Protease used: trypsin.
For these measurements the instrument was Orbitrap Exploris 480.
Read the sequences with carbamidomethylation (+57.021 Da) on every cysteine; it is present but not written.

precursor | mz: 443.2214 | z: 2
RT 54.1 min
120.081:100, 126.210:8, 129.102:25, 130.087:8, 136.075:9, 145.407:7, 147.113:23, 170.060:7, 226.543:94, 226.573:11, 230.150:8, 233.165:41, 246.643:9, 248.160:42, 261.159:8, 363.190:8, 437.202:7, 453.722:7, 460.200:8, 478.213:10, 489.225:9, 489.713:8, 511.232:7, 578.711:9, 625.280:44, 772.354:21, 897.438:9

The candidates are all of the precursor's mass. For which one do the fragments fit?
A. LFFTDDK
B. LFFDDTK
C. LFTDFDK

B.

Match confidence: very high
Peak assignments: immonium F 120.081 | y1-H2O 129.102 | y1-NH3 130.087 | y1 147.113 | y2-H2O 230.150 | a2 233.165 | y2 248.160 | b2 261.159 | y3 363.190 | y4-H2O 460.200 | y4 478.213 | y5 625.280 | y6 772.354